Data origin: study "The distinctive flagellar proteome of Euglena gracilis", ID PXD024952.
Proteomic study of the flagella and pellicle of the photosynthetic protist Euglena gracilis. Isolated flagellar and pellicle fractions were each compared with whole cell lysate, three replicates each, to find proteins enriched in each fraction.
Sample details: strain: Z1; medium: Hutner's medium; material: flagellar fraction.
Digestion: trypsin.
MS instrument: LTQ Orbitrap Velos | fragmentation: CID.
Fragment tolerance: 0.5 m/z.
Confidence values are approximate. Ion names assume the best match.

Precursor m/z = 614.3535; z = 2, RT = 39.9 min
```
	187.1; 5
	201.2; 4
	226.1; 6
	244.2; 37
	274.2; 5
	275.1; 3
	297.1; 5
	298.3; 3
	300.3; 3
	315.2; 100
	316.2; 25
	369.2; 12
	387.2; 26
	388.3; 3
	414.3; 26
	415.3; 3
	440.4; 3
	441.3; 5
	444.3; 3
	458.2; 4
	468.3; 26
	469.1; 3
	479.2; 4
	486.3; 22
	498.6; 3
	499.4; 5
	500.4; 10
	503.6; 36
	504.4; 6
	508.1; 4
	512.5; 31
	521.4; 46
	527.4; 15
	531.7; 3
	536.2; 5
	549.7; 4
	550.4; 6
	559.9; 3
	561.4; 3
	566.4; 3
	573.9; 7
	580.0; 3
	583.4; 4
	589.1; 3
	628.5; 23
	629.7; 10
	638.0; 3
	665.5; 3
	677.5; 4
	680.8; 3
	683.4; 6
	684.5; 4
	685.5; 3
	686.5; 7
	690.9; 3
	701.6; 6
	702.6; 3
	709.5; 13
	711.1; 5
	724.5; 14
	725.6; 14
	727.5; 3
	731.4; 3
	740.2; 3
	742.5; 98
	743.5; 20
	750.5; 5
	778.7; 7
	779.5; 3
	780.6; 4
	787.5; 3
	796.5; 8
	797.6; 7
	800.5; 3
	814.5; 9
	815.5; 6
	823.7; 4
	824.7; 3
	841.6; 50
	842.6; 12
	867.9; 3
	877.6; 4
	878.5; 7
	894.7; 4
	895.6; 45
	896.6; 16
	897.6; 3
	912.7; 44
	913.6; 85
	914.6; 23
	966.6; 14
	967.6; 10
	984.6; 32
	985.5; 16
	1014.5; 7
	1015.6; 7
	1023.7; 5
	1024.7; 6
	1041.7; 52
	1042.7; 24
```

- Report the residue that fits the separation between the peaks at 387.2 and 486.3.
  That is a gap of 99.1, so it matches valine (V) (residue mass 99.1).

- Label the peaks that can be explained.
  b2: 187.1
y2: 244.2
y3: 315.2
b3: 316.2
b4-H2O: 369.2
b4: 387.2
b4 13C: 388.3
y4: 414.3
y4 13C: 415.3
b5-H2O: 468.3
b5-H2O 13C: 469.1
b5: 486.3
y10++: 521.4
y5: 527.4
b6-NH3: 583.4
y6: 628.5
y6 13C: 629.7
b7-H2O: 683.4
y7-H2O: 724.5
y7: 742.5
y7 13C: 743.5
b8-H2O: 796.5
b8: 814.5
y8: 841.6
y8 13C: 842.6
y9-H2O: 894.7
b9-H2O or y9-NH3: 895.6
y9: 912.7
b9: 913.6
b9 13C: 914.6
b10-H2O: 966.6
b10-H2O 13C: 967.6
b10: 984.6
b10 13C: 985.5
y10: 1041.7
y10 13C: 1042.7

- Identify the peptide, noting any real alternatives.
  SVEAVNTIVAPK
Reliability: very strong
Could also be: none close

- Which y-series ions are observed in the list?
  y2, y3, y4, y5, y6, y7, y8, y9 and y10.

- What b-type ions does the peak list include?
  b2, b3, b4, b5, b8, b9 and b10.